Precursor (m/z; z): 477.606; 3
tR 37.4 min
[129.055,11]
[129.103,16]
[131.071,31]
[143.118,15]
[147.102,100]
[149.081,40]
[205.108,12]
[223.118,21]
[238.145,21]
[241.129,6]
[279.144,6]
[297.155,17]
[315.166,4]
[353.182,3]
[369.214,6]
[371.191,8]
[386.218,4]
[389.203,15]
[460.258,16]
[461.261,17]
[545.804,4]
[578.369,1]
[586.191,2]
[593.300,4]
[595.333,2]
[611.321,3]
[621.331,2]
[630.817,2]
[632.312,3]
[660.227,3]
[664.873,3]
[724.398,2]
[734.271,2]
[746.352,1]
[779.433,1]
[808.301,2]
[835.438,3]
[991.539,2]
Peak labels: 129.10 y(1)-H2O | 223.12 y(4)-NH3²⁺ | 297.16 y(5)²⁺ | 545.80 y(10)²⁺ | 578.37 b(6)-H2O | 593.30 y(5) | 595.33 y(11)²⁺ | 835.44 y(7) | 991.54 y(9)
Best match: QIVVGVNKMDTVK [90%]
Molecular formula: C62H111N17O19S; Matched intensity: 17%; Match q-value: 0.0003; Species: Plasmodium falciparum; Measured neutral mass: 1429.796 Da

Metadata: The origin of the sample is Plasmodium falciparum 3D7. Experimental condition: strain: 3D7. Proteolytic enzyme: trypsin. Acquired on Q Exactive HF-X with HCD.